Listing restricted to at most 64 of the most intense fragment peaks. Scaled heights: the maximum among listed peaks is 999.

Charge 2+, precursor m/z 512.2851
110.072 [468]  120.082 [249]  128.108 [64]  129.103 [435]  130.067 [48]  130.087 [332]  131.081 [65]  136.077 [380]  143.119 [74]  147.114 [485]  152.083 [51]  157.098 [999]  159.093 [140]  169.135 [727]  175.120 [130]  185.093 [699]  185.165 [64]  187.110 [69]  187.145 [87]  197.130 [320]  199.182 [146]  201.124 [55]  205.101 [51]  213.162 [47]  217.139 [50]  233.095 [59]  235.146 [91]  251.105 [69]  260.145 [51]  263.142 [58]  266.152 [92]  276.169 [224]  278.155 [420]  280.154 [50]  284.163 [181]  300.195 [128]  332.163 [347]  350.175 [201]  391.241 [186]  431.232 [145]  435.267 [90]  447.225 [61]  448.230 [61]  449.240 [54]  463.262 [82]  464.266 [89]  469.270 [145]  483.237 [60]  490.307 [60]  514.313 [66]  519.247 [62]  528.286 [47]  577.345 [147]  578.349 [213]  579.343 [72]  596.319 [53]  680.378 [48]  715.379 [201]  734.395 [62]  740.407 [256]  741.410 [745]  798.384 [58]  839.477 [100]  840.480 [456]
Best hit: SPVYSVIMK
P(correct): 0.99
Modified residues: none | Precursor error: +8.4 ppm | Matched intensity: 49% | Backbone bonds with an ion: 7 of 8 | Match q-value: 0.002 | From protein: Egg-specific protein (693022, Q17219) | Species: Bombyx mori | Observed mass: 1022.556 Da | Termini: one end was not made by the enzyme | Order taken from the database: S1-P2
Assigned peaks:
- y1-H2O, 129.103
- y1-NH3, 130.087
- immonium Y, 136.077
- y1, 147.114
- a2, 157.098
- b2, 185.093
- y2-H2O, 260.145
- b3-H2O, 266.152
- y2, 278.155
- b3, 284.163
- internal-SVI, 300.195
- internal-VYS-H2O, 332.163
- internal-VYS, 350.175
- y3, 391.241
- internal-SVIM, 431.232
- b4, 447.225
- internal-VYSV, 449.240
- internal-YSVI, 463.262
- y4, 490.307
- y5, 577.345
- y6, 740.407
- y7, 839.477

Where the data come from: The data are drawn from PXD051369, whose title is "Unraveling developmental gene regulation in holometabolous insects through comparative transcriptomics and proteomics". The sample derives from Bombyx mori. The sample: material: whole animal; time: egg, freshly laid (white); stage: egg. For digestion, trypsin was used. How were the spectra acquired? On Orbitrap Exploris 480, using HCD.